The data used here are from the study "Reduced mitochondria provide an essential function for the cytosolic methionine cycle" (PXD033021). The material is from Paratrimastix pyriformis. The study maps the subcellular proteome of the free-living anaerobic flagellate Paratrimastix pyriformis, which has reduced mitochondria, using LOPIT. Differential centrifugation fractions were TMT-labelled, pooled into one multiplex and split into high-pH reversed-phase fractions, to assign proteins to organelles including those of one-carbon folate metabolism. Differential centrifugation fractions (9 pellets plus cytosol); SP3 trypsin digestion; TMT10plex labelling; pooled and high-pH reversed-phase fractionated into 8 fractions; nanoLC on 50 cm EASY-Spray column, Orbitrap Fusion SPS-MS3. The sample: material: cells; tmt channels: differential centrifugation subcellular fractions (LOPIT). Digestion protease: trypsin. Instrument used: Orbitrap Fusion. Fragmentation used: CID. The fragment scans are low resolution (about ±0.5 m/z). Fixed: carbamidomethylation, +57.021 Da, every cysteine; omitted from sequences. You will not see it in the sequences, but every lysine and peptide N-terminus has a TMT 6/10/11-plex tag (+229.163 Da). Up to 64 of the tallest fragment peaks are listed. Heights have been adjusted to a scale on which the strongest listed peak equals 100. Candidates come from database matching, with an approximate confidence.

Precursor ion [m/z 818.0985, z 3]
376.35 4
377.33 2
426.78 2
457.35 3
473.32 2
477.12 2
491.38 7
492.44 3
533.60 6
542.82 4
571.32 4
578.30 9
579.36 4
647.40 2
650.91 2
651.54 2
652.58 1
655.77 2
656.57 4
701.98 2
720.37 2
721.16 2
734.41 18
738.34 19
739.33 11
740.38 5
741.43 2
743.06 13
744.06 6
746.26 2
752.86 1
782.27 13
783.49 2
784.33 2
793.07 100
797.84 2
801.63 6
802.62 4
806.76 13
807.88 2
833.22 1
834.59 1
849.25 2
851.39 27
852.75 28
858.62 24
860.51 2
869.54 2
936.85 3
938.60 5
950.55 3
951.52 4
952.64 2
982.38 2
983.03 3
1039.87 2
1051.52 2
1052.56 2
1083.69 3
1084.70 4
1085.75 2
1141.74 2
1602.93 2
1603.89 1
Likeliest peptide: NLPSVETLGCTTVICSDK (firm, 99%)
PTMs: only the fixed ones
Formula: C98[13C]8H180N24[15N]2O35S2
Precursor error: -0.7 ppm
Explained intensity: 29%
Backbone bonds with an ion: 10 of 17
Measured neutral mass: 2451.274 Da
Residues the ladder does not order: N1-L2, P3-E6, T7-L8, C10-T12
Ions assigned:
376.35 4 y1
377.33 2 unassigned
426.78 2 unassigned
457.35 3 b2
473.32 2 unassigned
477.12 2 unassigned
491.38 7 y2
492.44 3 y2 isotope
533.60 6 unassigned
542.82 4 unassigned
571.32 4 b9(2+)
578.30 9 y3
579.36 4 y3 isotope
647.40 2 unassigned
650.91 2 unassigned
651.54 2 unassigned
652.58 1 unassigned
655.77 2 unassigned
656.57 4 unassigned
701.98 2 unassigned
720.37 2 y4-H2O
721.16 2 unassigned
734.41 18 unassigned
738.34 19 y4
739.33 11 y4 isotope
740.38 5 unassigned
741.43 2 unassigned
743.06 13 b12-H2O(2+)
744.06 6 unassigned
746.26 2 unassigned
752.86 1 unassigned
782.27 13 unassigned
783.49 2 unassigned
784.33 2 unassigned
793.07 100 unassigned
797.84 2 unassigned
801.63 6 b13(2+)
802.62 4 unassigned
806.76 13 unassigned
807.88 2 unassigned
833.22 1 unassigned
834.59 1 unassigned
849.25 2 unassigned
851.39 27 y5
852.75 28 unassigned
858.62 24 unassigned
860.51 2 unassigned
869.54 2 b6
936.85 3 unassigned
938.60 5 unassigned
950.55 3 y6
951.52 4 unassigned
952.64 2 unassigned
982.38 2 unassigned
983.03 3 unassigned
1039.87 2 unassigned
1051.52 2 unassigned
1052.56 2 unassigned
1083.69 3 b8
1084.70 4 unassigned
1085.75 2 unassigned
1141.74 2 unassigned
1602.93 2 unassigned
1603.89 1 unassigned